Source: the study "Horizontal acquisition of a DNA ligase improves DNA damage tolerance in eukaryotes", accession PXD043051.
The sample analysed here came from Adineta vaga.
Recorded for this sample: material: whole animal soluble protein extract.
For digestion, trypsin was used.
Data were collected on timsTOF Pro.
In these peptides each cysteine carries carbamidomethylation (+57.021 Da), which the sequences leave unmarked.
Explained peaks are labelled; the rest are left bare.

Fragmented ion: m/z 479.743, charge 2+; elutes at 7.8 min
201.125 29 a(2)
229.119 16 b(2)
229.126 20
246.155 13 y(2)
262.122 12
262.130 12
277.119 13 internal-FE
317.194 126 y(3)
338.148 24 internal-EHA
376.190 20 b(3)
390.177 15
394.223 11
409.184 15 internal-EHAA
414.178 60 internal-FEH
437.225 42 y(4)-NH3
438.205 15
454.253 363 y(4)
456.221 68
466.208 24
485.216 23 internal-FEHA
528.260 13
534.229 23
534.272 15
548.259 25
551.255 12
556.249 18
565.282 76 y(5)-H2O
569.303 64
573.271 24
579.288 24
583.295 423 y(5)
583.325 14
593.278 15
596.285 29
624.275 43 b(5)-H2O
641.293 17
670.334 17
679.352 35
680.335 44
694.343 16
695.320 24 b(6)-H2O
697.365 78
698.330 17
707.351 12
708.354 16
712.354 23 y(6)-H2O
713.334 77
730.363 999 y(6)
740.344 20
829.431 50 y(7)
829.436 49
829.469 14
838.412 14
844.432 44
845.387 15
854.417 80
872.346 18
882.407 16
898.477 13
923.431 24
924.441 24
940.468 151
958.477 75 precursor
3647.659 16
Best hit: EVFEHAAR
How sure: high
Calculated mass: 957.4668 Da
Intensity explained: 66%
Cleavages seen: 6 of 7
Order not fixed by the main ion series: A7-R8